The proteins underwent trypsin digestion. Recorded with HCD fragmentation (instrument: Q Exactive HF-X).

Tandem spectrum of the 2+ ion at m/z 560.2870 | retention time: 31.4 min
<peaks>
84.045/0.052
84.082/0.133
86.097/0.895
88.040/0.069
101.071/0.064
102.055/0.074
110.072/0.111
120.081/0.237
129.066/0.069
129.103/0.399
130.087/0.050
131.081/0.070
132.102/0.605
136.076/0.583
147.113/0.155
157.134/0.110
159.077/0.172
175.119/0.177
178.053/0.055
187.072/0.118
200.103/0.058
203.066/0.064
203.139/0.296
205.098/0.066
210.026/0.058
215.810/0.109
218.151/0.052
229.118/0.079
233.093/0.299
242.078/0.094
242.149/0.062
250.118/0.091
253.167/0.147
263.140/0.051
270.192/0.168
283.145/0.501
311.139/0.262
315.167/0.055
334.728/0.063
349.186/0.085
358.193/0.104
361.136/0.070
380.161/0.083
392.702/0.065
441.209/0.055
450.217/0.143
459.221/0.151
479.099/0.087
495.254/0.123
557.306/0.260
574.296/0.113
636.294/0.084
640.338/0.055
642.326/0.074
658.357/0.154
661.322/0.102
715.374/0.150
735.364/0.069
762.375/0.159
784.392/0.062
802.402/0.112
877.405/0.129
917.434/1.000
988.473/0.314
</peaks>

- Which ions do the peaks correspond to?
  * 917.43 = b9
* 86.10 = Imm-L/I
* 132.10 = y1
* 988.47 = b10
* 203.14 = y2
* 557.31 = b5
* 159.08 = TG internal
* 270.19 = b2
* 658.36 = b6
* 459.22 = b9^2+
* 715.37 = b7
* 253.17 = b2-NH3
* 450.22 = b9-H2O^2+
* 187.07 = GE internal
* 802.40 = b8
* 358.19 = b7^2+
* 349.19 = b7-H2O^2+
* 102.06 = Imm-E
* 131.08 = TG-CO internal
* 361.14 = TGSD internal
* 88.04 = Imm-D
* 392.70 = b8-H2O^2+
* 203.07 = SD internal
* 784.39 = b8-H2O
* 640.34 = b6-H2O
* 84.05 = Imm-E-H2O

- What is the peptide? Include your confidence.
  IRTGETGSDAL
Est. probability: 99%

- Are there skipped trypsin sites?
  After R2; 1 in total.

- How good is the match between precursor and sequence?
  Computed m/z 560.2857, giving +2.4 ppm error.

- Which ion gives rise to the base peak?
  m/z 917.434 = b9; the first 9 residues (IRTGETGSD), charge 1+.

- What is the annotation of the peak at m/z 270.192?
  The ion b2 gives the peak at m/z 270.192; it corresponds to the first 2 residues (IR), charge 1+.